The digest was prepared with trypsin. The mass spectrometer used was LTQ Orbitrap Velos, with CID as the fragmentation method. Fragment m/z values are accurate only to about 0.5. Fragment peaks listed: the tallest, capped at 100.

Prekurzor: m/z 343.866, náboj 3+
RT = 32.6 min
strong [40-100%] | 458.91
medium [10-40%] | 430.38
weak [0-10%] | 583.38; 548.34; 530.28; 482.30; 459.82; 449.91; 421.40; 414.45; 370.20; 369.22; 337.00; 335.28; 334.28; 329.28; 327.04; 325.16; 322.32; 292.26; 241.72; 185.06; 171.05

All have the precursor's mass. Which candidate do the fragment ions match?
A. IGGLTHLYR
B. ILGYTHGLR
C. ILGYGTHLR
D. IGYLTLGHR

Answer: D
b and y ions with a match: 3 for A, 6 for B, 3 for C and 11 for D.

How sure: 0.99
Peak annotations: 171.05 -> b2; 241.72 -> y4(2+); 292.26 -> y5(2+); 334.28 -> b3; 369.22 -> y3; 370.20 -> y3 iso1; 421.40 -> y7-18(2+); 430.38 -> y7(2+); 449.91 -> y8-18(2+); 458.91 -> y8(2+); 482.30 -> y4; 530.28 -> b5-18; 548.34 -> b5; 583.38 -> y5